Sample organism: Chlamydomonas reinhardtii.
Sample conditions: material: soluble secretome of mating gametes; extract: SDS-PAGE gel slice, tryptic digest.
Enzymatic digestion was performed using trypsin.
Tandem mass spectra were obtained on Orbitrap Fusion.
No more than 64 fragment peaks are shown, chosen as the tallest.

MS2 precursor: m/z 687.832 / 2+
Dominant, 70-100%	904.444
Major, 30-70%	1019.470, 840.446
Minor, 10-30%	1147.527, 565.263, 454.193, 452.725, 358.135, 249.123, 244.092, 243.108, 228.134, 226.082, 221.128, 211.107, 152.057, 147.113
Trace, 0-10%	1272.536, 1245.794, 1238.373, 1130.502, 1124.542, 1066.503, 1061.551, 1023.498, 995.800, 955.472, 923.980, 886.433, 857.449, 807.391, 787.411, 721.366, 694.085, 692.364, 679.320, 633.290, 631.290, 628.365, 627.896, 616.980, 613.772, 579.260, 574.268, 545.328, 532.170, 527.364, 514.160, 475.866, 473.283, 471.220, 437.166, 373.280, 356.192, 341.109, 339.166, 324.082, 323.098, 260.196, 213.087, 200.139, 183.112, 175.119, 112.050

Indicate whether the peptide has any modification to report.
Yes: oxidation on M7.

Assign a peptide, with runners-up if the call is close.
INQDPDM[Oxidation]GDLLK [99%]

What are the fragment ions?
y8	904.444
y9	1019.470
y8-CH4SO	840.446
b2	228.134
y8++	452.725
y10	1147.527
int(NQ)	243.108
y10-H2O++	565.263
b2-NH3	211.107
int(NQD)	358.135
y1	147.113
b4-NH3	454.193
int(QD)	244.092
y9-CH4SO	955.472
y11++	631.290
b4	471.220
y5	545.328
b3	356.192
prec-NH3++	679.320
y3	373.280
y6	692.364
int(PDM[Oxidation]GD)	532.170
y2	260.196
y10++	574.268
b3-NH3	339.166
int(DP)	213.087
y10-NH3	1130.502
y7	807.391
y6-CH4SO	628.365
y8-H2O	886.433
a2	200.139

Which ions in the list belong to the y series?
y1, y2, y3, y5, y6, y7, y8, y9, y10 and y11.

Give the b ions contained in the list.
b2, b3 and b4.